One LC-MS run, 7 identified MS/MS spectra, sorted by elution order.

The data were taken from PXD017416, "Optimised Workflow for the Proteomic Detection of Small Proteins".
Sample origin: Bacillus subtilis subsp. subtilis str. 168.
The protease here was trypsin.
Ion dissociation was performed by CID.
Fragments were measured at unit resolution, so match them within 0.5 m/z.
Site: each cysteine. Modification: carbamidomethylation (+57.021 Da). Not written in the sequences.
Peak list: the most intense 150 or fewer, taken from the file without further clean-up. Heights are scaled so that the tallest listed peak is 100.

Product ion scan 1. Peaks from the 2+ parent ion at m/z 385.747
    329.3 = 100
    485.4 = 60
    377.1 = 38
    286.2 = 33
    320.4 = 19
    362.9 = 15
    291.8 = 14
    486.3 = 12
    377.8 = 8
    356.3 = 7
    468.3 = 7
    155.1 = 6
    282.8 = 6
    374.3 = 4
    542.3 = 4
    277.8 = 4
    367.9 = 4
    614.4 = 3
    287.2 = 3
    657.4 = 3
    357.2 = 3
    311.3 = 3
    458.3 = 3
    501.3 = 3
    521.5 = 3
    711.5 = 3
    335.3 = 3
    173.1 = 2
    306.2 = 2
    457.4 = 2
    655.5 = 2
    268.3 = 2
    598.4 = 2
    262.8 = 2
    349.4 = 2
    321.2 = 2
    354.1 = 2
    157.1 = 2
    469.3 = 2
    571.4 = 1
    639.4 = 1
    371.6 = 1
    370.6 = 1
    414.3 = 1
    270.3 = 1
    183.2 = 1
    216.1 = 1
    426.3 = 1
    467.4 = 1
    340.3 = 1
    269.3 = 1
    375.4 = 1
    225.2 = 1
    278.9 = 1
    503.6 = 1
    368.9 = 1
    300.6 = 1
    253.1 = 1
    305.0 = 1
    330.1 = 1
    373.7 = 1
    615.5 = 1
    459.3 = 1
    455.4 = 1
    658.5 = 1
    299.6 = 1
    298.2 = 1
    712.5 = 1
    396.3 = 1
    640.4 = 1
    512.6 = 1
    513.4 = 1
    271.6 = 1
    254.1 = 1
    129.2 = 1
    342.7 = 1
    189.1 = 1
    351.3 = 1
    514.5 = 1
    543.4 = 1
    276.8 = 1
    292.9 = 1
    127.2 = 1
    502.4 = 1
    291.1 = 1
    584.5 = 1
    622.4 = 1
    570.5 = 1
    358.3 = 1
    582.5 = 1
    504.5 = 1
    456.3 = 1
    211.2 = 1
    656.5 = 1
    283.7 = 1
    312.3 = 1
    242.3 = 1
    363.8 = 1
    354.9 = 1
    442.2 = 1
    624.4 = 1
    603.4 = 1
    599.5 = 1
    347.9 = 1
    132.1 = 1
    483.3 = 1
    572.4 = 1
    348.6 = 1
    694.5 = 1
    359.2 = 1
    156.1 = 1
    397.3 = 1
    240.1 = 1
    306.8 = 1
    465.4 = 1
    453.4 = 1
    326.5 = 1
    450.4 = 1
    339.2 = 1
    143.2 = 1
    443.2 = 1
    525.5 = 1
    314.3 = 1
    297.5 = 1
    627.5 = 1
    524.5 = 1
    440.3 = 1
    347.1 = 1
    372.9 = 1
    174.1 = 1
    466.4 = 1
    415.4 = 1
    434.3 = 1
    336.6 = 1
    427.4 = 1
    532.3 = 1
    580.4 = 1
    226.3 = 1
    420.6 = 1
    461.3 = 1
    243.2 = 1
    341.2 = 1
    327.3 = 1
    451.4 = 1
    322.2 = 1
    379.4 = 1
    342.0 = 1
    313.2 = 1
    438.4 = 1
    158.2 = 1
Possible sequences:
1. RISKPGL	99%
Bonds covered: 6 of 6
Species: Bacillus subtilis
Termini: one end was not made by the enzyme
Fragment assignments: 286.2 y3; 291.8 b5++; 320.4 b6++; 329.3 a3; 357.2 b3; 358.3 b3 iso1; 377.1 parent-H2O++; 468.3 b4-NH3; 469.3 b4-NH3 iso1; 485.4 b4; 486.3 b4 iso1; 501.3 y5; 502.4 y5 iso1; 614.4 y6; 615.5 y6 iso1

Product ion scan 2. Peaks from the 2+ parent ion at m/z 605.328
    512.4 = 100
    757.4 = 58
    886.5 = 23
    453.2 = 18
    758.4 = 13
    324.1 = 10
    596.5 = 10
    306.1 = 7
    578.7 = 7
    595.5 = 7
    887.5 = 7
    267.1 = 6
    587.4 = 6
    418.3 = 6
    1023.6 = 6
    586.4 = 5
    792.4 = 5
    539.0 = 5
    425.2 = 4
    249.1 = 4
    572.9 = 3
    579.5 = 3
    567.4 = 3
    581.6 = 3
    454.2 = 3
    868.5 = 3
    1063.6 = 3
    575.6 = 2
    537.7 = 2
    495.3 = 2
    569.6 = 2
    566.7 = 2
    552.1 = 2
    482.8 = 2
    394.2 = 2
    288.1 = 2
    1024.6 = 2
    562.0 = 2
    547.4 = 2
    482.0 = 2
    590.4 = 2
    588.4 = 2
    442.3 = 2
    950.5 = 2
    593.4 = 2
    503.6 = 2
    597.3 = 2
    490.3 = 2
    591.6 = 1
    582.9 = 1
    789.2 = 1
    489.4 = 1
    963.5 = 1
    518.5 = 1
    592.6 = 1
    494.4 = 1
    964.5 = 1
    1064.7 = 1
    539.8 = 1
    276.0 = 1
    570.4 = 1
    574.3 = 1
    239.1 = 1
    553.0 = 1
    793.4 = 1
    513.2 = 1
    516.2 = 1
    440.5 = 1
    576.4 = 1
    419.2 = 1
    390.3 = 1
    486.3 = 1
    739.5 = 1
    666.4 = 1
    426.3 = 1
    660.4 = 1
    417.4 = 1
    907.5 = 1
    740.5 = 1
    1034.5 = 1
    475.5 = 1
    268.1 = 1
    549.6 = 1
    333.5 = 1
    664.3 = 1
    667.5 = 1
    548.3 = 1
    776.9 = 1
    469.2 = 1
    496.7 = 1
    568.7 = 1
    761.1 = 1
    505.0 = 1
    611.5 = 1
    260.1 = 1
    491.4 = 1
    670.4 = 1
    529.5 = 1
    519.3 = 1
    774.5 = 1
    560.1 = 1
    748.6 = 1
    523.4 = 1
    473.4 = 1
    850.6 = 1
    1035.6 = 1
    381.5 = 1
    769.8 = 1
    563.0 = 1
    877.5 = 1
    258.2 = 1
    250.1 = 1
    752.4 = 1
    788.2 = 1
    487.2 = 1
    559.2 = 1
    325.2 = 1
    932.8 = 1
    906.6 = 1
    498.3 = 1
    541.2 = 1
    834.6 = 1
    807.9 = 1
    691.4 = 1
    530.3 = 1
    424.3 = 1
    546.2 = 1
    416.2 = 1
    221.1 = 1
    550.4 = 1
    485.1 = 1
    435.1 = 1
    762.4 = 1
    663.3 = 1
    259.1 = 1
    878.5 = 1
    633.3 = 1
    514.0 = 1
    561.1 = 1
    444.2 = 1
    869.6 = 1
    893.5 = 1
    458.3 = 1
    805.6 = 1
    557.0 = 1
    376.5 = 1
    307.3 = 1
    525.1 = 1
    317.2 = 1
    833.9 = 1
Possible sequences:
1. SVHEPLQ[+0.9840]TGIK	98%
Bonds covered: 5 of 10
Species: Bacillus subtilis
Fragment assignments: 306.1 b3-H2O; 324.1 b3; 418.3 y4; 419.2 y4 iso1; 425.2 a4; 453.2 b4; 454.2 b4 iso1; 512.4 y9++; 596.5 parent-H2O++; 757.4 y7; 758.4 y7 iso1; 792.4 b7; 793.4 b7 iso1; 868.5 y8-H2O; 869.6 y8-H2O iso1; 886.5 y8; 887.5 y8 iso1; 1023.6 y9; 1024.6 y9 iso1; 1063.6 b10; 1064.7 b10 iso1

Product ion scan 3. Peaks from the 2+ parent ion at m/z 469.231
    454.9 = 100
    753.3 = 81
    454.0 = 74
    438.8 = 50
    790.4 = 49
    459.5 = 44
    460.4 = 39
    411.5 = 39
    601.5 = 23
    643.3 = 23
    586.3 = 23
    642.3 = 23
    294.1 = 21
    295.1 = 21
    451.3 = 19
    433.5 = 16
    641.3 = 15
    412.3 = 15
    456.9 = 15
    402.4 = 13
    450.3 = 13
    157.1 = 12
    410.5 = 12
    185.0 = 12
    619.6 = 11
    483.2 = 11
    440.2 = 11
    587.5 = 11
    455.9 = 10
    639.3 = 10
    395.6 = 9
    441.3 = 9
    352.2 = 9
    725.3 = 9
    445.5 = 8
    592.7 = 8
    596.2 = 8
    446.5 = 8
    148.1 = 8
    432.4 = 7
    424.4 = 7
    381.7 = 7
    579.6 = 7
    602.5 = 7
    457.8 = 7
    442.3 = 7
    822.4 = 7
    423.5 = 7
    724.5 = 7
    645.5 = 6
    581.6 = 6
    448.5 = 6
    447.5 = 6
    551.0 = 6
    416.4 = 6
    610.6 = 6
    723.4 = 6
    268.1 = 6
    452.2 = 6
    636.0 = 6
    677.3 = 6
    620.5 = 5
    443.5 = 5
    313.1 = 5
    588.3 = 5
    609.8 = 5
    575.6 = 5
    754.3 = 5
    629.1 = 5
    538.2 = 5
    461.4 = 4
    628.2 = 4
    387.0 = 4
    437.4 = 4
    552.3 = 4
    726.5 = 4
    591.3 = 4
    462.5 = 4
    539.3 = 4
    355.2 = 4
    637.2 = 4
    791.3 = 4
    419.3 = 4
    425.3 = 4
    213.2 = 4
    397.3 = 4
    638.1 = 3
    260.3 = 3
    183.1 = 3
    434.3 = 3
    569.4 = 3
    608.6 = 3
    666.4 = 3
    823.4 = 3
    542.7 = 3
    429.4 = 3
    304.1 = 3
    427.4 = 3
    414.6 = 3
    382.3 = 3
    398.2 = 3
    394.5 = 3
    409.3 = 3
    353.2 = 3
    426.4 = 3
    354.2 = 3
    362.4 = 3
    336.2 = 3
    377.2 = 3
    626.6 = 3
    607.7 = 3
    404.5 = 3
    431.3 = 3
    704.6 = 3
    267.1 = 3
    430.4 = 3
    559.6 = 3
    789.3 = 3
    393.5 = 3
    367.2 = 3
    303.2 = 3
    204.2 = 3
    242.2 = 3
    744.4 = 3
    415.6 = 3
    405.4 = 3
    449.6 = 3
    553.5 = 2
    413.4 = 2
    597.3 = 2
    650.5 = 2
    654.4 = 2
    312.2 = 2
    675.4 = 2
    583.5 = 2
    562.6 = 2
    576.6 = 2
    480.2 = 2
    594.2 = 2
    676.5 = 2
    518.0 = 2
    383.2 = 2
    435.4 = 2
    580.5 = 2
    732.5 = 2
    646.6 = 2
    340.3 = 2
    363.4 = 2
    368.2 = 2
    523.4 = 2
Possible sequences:
1. AINRMGFE	99%
Bonds covered: 6 of 7
Species: Bacillus subtilis
Termini: one end was not made by the enzyme
Fragment assignments: 148.1 y1; 157.1 a2; 185.0 b2; 295.1 y2; 352.2 y3; 353.2 y3 iso1; 483.2 y4; 586.3 b5; 639.3 y5; 643.3 b6; 753.3 y6; 754.3 y6 iso1; 790.4 b7; 791.3 b7 iso1

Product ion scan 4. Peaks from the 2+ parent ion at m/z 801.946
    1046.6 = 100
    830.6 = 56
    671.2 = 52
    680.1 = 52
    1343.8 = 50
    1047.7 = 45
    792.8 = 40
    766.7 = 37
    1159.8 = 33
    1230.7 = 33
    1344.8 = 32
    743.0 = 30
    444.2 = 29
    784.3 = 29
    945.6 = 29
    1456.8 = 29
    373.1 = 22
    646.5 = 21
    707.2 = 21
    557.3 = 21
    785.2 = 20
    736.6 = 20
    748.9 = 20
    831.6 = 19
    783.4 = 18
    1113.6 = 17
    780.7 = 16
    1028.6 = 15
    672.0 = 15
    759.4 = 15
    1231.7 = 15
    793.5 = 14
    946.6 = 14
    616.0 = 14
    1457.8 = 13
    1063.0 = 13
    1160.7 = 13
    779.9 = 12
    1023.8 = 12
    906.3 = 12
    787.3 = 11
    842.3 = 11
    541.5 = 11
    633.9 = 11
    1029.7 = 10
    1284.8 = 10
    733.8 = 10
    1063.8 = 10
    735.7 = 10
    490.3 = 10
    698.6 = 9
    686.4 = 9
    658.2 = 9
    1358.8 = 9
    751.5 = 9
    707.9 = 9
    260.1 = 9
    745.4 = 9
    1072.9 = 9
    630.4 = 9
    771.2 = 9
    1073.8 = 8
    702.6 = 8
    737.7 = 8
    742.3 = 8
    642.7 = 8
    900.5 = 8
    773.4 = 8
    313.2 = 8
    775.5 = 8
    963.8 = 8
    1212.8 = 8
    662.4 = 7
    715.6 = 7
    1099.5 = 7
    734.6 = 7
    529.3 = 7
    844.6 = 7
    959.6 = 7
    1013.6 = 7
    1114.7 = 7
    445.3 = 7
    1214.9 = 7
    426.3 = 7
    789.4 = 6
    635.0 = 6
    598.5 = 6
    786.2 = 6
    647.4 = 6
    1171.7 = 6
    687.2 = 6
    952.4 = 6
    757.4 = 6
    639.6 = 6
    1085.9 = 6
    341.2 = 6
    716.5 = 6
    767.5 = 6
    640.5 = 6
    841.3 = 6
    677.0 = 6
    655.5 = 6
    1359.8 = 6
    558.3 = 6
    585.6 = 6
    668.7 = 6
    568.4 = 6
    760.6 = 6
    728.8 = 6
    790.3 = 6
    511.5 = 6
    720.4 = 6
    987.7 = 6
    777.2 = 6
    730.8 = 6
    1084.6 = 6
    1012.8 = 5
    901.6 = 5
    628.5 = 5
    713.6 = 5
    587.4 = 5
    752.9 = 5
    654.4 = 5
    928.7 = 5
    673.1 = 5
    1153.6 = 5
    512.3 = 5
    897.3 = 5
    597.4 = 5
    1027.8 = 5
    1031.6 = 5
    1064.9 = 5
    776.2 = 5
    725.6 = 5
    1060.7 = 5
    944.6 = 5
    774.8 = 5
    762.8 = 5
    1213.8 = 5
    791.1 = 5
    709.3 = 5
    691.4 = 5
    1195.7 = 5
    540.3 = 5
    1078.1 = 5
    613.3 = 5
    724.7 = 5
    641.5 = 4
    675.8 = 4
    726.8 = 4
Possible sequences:
1. MIQAITDALRTELK	99%
Bonds covered: 13 of 13
Species: Bacillus subtilis
Termini: one end was not made by the enzyme
Fragment assignments: 260.1 y2; 373.1 b3; 426.3 b4-H2O; 444.2 b4; 445.3 b4 iso1; 490.3 y4; 529.3 a5; 540.3 b5-NH3; 557.3 b5; 558.3 b5 iso1; 616.0 y11++; 628.5 y5-H2O; 630.4 a6; 646.5 y5; 647.4 y5 iso1; 680.1 y12++; 736.6 y13++; 745.4 a7; 759.4 y6; 760.6 y6 iso1; 773.4 b7; 792.8 parent-H2O++; 830.6 y7; 831.6 y7 iso1; 844.6 b8; 945.6 y8; 946.6 y8 iso1; 1028.6 y9-H2O; 1029.7 y9-H2O iso1; 1046.6 y9; 1047.7 y9 iso1; 1113.6 b10; 1114.7 b10 iso1; 1159.8 y10; 1160.7 y10 iso1; 1212.8 y11-H2O; 1214.9 b11; 1230.7 y11; 1231.7 y11 iso1; 1343.8 b12; 1344.8 b12 iso1; 1358.8 y12; 1359.8 y12 iso1; 1456.8 b13; 1457.8 b13 iso1

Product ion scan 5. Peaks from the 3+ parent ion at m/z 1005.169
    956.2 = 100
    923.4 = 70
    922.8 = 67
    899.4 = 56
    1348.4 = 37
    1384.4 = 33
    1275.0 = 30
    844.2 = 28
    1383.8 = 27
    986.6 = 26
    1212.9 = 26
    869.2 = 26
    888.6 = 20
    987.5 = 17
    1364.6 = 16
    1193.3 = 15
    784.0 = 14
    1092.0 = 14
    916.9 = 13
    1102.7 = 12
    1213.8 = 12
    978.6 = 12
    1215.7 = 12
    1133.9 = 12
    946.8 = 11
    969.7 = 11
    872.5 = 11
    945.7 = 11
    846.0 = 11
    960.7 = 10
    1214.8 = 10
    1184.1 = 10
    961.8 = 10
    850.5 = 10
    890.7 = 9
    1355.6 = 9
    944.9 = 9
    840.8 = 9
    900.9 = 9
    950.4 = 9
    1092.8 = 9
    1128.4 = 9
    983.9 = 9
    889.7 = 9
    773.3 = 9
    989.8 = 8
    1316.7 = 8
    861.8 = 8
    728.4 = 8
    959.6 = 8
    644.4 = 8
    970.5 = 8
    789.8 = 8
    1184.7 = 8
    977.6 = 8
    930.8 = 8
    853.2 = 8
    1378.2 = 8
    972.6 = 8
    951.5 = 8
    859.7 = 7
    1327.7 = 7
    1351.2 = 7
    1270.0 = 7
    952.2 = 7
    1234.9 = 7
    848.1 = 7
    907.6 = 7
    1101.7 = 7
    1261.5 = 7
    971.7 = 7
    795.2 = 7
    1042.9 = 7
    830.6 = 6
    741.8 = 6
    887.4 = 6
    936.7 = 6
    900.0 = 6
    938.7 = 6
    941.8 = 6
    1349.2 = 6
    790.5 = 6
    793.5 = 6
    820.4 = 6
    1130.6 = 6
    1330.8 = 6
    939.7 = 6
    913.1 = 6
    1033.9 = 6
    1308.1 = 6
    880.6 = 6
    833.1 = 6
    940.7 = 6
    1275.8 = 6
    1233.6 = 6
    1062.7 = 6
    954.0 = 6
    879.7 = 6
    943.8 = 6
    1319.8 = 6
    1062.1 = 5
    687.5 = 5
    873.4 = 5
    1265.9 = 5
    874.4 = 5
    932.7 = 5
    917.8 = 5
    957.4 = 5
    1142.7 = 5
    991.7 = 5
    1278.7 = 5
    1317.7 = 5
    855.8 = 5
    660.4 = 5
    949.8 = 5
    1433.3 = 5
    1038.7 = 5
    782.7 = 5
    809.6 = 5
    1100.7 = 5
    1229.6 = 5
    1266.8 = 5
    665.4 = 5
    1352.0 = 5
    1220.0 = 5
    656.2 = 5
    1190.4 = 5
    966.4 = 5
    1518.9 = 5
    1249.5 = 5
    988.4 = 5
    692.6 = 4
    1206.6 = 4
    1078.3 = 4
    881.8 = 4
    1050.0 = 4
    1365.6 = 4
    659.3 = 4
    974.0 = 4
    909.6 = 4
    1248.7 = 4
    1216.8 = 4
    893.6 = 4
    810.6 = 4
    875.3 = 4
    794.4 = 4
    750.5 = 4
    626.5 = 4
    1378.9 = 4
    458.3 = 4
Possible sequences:
1. KRDTSAGIDTTSIFSRPSYVTTYFAVE via the M+1 peak	99%
Bonds covered: 11 of 26
Species: Bacillus subtilis
Fragment assignments: 659.3 b6; 869.2 b16++; 890.7 y15++; 899.4 b24+++; 922.8 b25+++; 956.2 b26+++; 1092.0 b20++; 1184.1 b22-H2O++; 1193.3 b22++; 1212.9 y22++; 1233.6 b12; 1275.0 b23++; 1348.4 b24++; 1364.6 y25++; 1383.8 b25++

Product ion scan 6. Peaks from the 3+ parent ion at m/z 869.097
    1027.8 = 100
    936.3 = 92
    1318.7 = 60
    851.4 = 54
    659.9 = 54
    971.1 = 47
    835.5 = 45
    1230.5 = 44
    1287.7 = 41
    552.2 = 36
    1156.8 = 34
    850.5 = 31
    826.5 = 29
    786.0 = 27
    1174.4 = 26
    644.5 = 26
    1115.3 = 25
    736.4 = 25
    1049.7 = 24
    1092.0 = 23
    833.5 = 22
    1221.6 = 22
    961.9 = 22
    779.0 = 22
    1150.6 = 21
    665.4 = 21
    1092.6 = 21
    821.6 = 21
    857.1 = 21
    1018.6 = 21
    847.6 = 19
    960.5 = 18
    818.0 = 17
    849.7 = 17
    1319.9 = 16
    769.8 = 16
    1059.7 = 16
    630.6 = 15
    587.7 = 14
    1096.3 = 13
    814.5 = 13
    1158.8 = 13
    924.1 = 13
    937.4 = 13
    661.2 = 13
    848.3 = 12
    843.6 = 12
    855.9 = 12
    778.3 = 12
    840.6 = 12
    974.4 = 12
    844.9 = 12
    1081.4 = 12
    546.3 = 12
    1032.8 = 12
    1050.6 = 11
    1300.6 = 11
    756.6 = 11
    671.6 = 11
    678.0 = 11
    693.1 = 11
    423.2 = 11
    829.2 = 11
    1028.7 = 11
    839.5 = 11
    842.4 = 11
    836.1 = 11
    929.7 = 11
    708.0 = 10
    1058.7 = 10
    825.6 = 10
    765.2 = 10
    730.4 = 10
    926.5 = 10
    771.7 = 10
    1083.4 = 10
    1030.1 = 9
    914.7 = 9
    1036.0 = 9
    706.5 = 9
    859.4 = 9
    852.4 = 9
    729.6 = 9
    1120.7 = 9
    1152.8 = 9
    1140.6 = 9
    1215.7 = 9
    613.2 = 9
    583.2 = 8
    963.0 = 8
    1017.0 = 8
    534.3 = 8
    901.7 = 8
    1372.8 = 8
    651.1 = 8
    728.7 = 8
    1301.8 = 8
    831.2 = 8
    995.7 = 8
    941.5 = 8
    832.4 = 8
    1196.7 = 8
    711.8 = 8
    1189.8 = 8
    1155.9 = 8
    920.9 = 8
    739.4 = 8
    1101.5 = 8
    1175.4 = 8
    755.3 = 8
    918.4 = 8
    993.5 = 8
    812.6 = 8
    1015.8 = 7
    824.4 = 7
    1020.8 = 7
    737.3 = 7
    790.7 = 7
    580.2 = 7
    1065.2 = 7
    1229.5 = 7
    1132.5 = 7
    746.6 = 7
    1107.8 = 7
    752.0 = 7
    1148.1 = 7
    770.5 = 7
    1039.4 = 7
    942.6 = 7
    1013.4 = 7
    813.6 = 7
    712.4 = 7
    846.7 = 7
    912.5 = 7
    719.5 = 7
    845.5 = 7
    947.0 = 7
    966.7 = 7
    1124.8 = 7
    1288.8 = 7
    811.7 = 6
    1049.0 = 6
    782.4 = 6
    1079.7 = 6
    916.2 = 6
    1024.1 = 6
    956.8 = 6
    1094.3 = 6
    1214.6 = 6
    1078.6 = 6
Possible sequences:
1. EERMEN[+0.9840]GIVDLPATLAEALEEFK	85%
Bonds covered: 14 of 22
Species: Bacillus subtilis
Fragment assignments: 423.2 y3; 546.3 b4; 552.2 y4; 644.5 b11++; 659.9 y12++; 665.4 y5; 693.1 b12++; 736.4 y6; 737.3 y6 iso1; 779.0 b14++; 835.5 b15++; 918.4 y8-H2O; 936.3 y8; 937.4 y8 iso1; 960.5 b8; 971.1 b18++; 1027.8 b19++; 1049.7 y9; 1050.6 y9 iso1; 1092.0 b20++; 1096.3 y20++; 1150.6 y10; 1156.8 b21++; 1174.4 b10 or y21++; 1221.6 y11; 1230.5 b22++; 1287.7 b11; 1288.8 b11 iso1; 1318.7 y12; 1319.9 y12 iso1

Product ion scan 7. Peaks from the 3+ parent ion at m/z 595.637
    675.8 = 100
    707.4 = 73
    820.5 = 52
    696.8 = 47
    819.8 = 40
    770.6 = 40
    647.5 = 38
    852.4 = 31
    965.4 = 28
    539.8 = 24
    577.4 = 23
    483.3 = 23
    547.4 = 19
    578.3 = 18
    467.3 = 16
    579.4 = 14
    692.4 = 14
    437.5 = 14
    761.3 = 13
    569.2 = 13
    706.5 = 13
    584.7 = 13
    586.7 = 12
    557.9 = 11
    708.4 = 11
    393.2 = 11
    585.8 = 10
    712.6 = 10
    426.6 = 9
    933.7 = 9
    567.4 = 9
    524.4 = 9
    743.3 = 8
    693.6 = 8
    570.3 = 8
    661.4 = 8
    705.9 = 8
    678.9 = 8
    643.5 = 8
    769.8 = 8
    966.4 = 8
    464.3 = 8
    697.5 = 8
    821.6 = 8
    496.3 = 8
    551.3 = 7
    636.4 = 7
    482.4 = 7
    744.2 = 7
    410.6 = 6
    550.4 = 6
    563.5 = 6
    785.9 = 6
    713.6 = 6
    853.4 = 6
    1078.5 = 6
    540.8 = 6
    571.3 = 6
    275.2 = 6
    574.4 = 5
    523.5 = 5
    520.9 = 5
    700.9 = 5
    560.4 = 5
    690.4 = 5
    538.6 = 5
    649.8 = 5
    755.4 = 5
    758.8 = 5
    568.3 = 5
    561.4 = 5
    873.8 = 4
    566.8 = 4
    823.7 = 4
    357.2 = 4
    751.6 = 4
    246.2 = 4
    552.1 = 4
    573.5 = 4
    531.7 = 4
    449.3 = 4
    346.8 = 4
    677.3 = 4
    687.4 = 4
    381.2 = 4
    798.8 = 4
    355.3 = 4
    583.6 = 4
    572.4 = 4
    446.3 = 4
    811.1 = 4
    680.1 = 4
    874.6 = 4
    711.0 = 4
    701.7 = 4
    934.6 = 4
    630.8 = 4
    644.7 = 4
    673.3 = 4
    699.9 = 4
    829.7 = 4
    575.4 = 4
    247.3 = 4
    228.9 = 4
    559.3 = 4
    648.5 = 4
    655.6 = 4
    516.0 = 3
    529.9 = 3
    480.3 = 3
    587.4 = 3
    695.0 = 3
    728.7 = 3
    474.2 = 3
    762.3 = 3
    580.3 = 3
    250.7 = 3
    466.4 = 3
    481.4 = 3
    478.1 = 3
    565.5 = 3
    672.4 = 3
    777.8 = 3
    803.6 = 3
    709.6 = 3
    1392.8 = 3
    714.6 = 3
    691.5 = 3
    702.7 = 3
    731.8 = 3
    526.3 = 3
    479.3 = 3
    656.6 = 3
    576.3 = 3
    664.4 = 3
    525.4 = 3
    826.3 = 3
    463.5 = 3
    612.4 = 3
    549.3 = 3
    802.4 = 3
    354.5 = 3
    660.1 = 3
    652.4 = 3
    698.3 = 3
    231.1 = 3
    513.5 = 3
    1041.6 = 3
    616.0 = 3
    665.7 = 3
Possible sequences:
1. [+26.0157]-FFEEICLLDQAFVK	85%
Bonds covered: 8 of 13
Species: Bacillus subtilis
Fragment assignments: 246.2 y2; 393.2 y3; 464.3 y4; 467.3 y8++; 483.3 b7++; 539.8 b8++; 547.4 y9++; 692.4 b5; 693.6 b5 iso1; 696.8 b11++; 707.4 y6; 708.4 y6 iso1; 761.3 b12-H2O++; 770.6 b12++; 819.8 b13++; 820.5 y7; 821.6 y7 iso1; 852.4 b6; 853.4 b6 iso1; 965.4 b7; 966.4 b7 iso1; 1078.5 b8; 1392.8 b11